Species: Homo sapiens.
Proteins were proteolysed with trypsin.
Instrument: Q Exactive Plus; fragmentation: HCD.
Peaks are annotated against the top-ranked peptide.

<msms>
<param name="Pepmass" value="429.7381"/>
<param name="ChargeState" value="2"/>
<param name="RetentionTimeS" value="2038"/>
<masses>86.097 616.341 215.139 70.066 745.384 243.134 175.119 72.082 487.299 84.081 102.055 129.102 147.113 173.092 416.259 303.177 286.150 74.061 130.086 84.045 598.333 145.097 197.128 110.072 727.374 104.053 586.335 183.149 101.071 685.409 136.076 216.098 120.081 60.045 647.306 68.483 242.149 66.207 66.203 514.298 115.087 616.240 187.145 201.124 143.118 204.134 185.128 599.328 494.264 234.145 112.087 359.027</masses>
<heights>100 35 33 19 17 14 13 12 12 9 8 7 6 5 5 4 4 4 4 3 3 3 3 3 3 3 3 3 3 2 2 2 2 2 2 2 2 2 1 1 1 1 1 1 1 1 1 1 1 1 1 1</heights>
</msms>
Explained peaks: 175.119 [y1], 303.177 [y2], 416.259 [y3], 487.299 [y4], 616.341 [y5], 745.384 [y6], 243.134 [b2], 286.150 [y2-NH3], 598.333 [y5-H2O], 727.374 [y6-H2O], 215.139 [a2], 185.128 [int. AL], 242.149 [int. LQ], 84.045 [imm(E-H2O)], 86.097 [imm(L/I)], 101.071 [imm(Q)], 102.055 [imm(E)], 112.087 [imm(R-NH3)]
Likeliest peptide: LEEALQR, probability 0.99
Mods: none | Chemical formula: C36H63N11O13 | Intensity explained: 69% | Cleavages seen: 6 of 6 | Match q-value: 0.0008 | Measured neutral mass: 857.462 Da